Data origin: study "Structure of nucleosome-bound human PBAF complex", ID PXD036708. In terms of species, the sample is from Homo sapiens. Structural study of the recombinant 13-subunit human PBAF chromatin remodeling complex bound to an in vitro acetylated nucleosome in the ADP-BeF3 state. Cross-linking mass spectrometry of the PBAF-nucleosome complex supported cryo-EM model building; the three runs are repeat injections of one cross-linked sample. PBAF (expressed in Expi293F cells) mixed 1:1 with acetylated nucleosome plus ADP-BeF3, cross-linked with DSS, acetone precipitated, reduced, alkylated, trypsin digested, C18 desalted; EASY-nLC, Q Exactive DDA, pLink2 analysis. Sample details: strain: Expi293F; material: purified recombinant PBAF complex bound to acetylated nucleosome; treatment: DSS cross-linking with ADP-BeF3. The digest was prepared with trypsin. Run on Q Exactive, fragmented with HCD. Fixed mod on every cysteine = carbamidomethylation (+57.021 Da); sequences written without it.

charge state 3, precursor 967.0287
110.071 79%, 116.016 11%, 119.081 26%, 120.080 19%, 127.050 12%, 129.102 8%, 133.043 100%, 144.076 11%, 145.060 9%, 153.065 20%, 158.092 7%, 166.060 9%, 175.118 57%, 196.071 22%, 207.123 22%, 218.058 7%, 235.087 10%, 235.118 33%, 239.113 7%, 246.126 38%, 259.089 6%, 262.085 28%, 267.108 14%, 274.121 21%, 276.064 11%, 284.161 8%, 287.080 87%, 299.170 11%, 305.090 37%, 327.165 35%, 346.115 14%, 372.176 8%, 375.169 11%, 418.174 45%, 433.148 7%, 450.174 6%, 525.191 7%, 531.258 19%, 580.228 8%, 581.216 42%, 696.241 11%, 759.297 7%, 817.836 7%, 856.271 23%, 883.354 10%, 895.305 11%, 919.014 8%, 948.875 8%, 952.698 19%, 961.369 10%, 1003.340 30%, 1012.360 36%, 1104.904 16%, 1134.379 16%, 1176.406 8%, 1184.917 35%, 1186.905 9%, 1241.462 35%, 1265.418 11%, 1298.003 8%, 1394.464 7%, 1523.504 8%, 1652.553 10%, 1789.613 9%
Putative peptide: [Carbamyl]-TCIICGQPHHEEEMMFCDMCDR - probable, 90%
Modifications: carbamylation on the N-terminus; Chemical formula: C114H175N35O40S7; Calculated mass: 2898.0781 Da; Matched intensity: 78%; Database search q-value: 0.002; Organism: Homo sapiens; Neutral mass: 2898.064 Da
Assigned peaks: 175.118 is y1, 450.174 is y3, 581.216 is y4, 696.241 is y5, 856.271 is y6, 1003.340 is y7, 1134.379 is y8, 1265.418 is y9, 1394.464 is y10, 1523.504 is y11, 1652.553 is y12, 1789.613 is y13, 895.305 is y13++, 1012.360 is y15++, 1104.904 is y17++, 1184.917 is y18++, 1241.462 is y19++, 1298.003 is y20++, 919.014 is y21+++, 145.060 is b1, 305.090 is b2, 418.174 is b3, 531.258 is b4, 817.836 is b13++, 883.354 is b14++, 948.875 is b15++, 158.092 is y1-NH3, 433.148 is y3-NH3, 1176.406 is y18-NH3++, 287.080 is b2-H2O, 207.123 is int(PH-CO), 218.058 is int(CG), 235.118 is int(PH), 239.113 is int(HE-CO), 246.126 is int(CI-CO), 267.108 is int(HE), 274.121 is int(CI), 276.064 is int(CD), 346.115 is int(CGQ), 372.176 is int(PHH), 525.191 is int(HEEE), 110.071 is H immonium, 120.080 is F immonium, 133.043 is C(cam) immonium